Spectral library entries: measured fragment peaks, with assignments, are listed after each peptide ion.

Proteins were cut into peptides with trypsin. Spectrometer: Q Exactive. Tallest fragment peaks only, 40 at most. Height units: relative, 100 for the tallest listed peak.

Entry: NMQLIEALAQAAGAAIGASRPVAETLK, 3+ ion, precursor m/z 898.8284
101.068 57
147.113 13 y1
170.093 27
185.129 11 internal AL
200.103 28 internal AQ
201.087 12 internal EA
214.155 14 internal QL-28
218.096 27 a2
242.150 14 internal QL
243.133 9 internal IE
246.091 25 b2
260.107 12 internal MQ
271.141 22 internal AQA
314.171 26 internal IEA
342.178 11 internal AQAA
357.124 15 b3-17
361.246 10 y3
374.150 100 b3
384.226 10 internal ALAQ
385.209 9 internal EALA
427.258 10 internal LIEA
487.234 39 b4
584.309 9
757.446 11 y7
1000.561 14
1128.638 64 y11
1241.725 17 y12
1312.753 49 y13
1383.794 24 y14
1440.824 79 y15
1442.820 10
1511.858 82 y16
1582.892 64 y17
1693.938 13 y18-17
1710.947 43 y18
1782.004 56 y19
1895.059 21 y20
1966.105 26 y21
2095.146 30 y22
2208.222 19 y23
Estimated confidence: 0.99

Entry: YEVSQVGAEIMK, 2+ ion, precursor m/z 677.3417
101.070 9 imm. Q
102.056 6 imm. E
104.053 3 imm. M
119.050 5
120.081 3
129.066 6 internal GA
129.103 11 y1-18
130.086 5 y1-17
136.076 100 imm. Y
147.113 11 y1
183.113 5
187.108 3 internal VS
200.140 11 internal QV-28
201.124 4
202.087 11
216.098 13 internal SQ
228.134 8 internal QV
258.109 13 internal GAE
265.119 68 a2
278.154 16 y2
293.114 61 b2
297.156 4 internal VSQ-18
315.167 8 internal VSQ
339.167 4
357.178 9 internal VGAE
371.194 8 internal GAEI
391.237 9 y3
392.182 4 b3
426.195 4
468.210 3
470.261 3
520.282 6 y4
554.261 4
572.267 4
591.320 4 y5
648.340 22 y6
747.410 15 y7
858.442 5 y8-17
962.498 17 y9
1061.570 7 y10
Estimated confidence: 0.99

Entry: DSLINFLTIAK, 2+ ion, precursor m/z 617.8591
120.082 38 imm. F
129.103 45 y1-18
130.050 7
130.086 16 y1-17
136.076 17
147.113 40 y1
173.129 6
175.072 35 a2
183.113 6
185.056 21 b2-18
187.144 12 internal LT-28
199.181 29 internal LI-28
200.140 13 y2-18
201.123 6 y2-17
203.067 45 b2
215.140 20 internal LT
218.150 59 y2
227.176 5 internal LI
228.134 30 internal IN
233.165 5 internal FL-28
234.125 33 internal NF-28
261.160 6 internal FL
262.120 43 internal NF
270.145 20
288.156 6 a3
298.140 100 b3-18
316.152 19 b3
331.236 32 y3
344.197 13
347.208 5
375.203 52 internal INF
432.282 42 y4
441.214 6
458.239 59
476.252 28 internal NFLT
545.366 17 y5
571.327 26
692.436 25 y6
806.481 60 y7
919.560 27 y8
Estimated confidence: 0.99

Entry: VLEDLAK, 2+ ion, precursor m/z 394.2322
102.056 10 imm. E
110.072 28
120.081 29
129.102 95 y1-18
130.086 36 y1-17
136.076 29
147.113 50 y1
151.029 46
157.133 8
158.092 6
170.060 16
175.119 21
183.113 5
185.165 100 a2
201.123 25 y2-17
213.160 12 b2
215.138 10
218.150 85 y2
227.067 9
229.117 7
243.134 21
245.078 50
255.145 6
297.039 86
299.046 77
312.155 6
317.175 19
331.234 40 y3
340.150 13 internal LED-18
358.161 96 internal LED
365.102 11
401.635 5
423.222 6
429.198 11 internal EDLA
444.124 10
444.178 6
446.261 14 y4
575.302 46 y5
688.385 45 y6
978.492 17
Estimated confidence: 0.99

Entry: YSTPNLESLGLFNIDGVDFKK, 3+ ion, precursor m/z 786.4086
110.072 5
120.082 100 imm. F
129.103 60 y1-18
130.087 6 y1-17
136.076 90 imm. Y
143.118 7
147.113 13 y1
167.081 6
178.086 5
200.140 28 internal NL-28
201.124 7 internal SL
205.098 8
212.104 48 internal PN
215.140 5
216.066 9
223.108 9 a2
228.135 9 internal NL
233.093 37 b2-18
242.150 9
251.103 9 b2
262.119 17 internal FN
272.124 6 internal DGV
275.209 19 y2
276.172 11 internal FK
295.142 5
312.157 8
325.189 18 internal PNL
334.139 12 b3-18
387.149 5 internal DGVD
422.276 16 y3
439.257 6
454.230 13 internal PNLE
537.302 12 y4
693.399 33 y6
794.392 6
808.425 39 y7
1035.538 23 y9
1182.615 12 y10
1183.638 5
1352.714 8 y12
Estimated confidence: 0.99

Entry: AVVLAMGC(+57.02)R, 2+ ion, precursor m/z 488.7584
101.071 11
115.087 12
120.082 21
129.103 63
130.087 16
133.043 12 imm. C(cam)
136.076 39
141.066 16
143.118 84 a2
147.113 28
157.134 32 internal LA-28
158.093 19 y1-17
171.113 86 b2
175.120 25 y1
185.129 24 internal LA
185.166 34 internal VL-28
186.088 24
196.145 21
197.129 28
200.140 12
213.160 20 internal VL
258.090 17
270.181 26 b3
275.209 16
289.098 10
375.145 18 y3-17
386.151 11
392.171 20 y3
409.221 37
451.231 12
506.187 11 y4-17
522.304 14
523.212 33 y4
578.316 11
594.251 100 y5
648.242 11
707.334 76 y6
806.404 50 y7
825.388 12
922.442 15
Estimated confidence: 0.99